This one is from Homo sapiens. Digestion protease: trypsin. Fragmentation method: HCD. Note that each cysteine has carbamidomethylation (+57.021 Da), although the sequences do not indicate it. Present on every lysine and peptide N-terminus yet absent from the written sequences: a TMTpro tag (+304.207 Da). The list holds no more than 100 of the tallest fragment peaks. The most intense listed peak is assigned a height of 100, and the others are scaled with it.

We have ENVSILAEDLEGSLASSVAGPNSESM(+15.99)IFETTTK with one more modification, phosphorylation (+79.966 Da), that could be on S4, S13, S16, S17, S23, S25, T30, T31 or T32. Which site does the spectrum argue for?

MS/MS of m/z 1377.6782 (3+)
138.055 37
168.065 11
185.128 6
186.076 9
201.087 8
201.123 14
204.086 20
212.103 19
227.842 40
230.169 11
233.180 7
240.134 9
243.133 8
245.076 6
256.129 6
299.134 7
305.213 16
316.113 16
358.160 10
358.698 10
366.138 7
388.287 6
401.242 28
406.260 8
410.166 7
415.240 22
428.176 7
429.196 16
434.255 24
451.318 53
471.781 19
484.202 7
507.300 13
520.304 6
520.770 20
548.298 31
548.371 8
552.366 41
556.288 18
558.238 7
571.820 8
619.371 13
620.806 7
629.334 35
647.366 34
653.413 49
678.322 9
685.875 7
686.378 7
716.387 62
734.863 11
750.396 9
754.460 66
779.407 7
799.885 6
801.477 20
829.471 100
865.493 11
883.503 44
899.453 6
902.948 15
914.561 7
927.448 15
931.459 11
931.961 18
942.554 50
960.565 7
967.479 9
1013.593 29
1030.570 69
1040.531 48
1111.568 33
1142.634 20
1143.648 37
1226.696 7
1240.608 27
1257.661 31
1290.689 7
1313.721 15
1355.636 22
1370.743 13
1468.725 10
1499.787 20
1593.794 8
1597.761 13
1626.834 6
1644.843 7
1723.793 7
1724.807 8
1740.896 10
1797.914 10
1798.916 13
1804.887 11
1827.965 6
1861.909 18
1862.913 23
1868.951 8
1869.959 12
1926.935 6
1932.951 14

Supporting ion data: b6 at 1040.531, b7 at 1111.568 and b8 at 1240.608. Fit: S4, not S13. The modification must be on S4, not on S16, to fit b6 at 1040.531, b7 at 1111.568 and b8 at 1240.608. The observation of b6 at 1040.531, b7 at 1111.568 and b8 at 1240.608 is consistent with S4 and inconsistent with S17. Assigned site S4: ENVS(+79.97)ILAEDLEGSLASSVAGPNSESM(+15.99)IFETTTK.

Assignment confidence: 0.99
Assigned peaks: 451.318: y1; 552.366: y2; 653.413: y3; 754.460: y4; 883.503: y5; 1030.570: y6; 1143.648: y7; 1290.689: y8; 1593.794: y11; 1804.887: y13; 902.948: y13^2+; 1861.909: y14; 931.459: y14^2+; 1932.951: y15; 434.255: b1; 548.298: b2; 647.366: b3; 927.448: b5; 1040.531: b6; 1111.568: b7; 1240.608: b8; 1355.636: b9; 1468.725: b10; 1597.761: b11; 865.493: y5-H2O; 1226.696: y8-CH4SO; 1313.721: y9-CH4SO; 1740.896: y13-CH4SO; 1797.914: y14-CH4SO; 1868.951: y15-CH4SO; 716.387: b4-H3PO4; 829.471: b5-H3PO4; 942.554: b6-H3PO4; 1013.593: b7-H3PO4; 1142.634: b8-H3PO4; 1257.661: b9-H3PO4; 1370.743: b10-H3PO4; 1499.787: b11-H3PO4; 1723.793: b13-H2O; 1827.965: b15-H3PO4; 406.260: a1; 520.304: a2; 619.371: a3; 899.453: a5; 185.128: internal LA; 201.087: internal AE; 201.123: internal SL; 212.103: internal PN; 243.133: internal LE; 245.076: internal ED; 299.134: internal PNS; 316.113: internal AED; 358.160: internal EDL; 428.176: internal PNSE; 429.196: internal LAED; 305.213: tag ion; 931.961: y14^2+ M+1; 1724.807: b13-H2O M+1; 1798.916: y14-CH4SO M+1; 1862.913: y14 M+1; 1869.959: y15-CH4SO M+1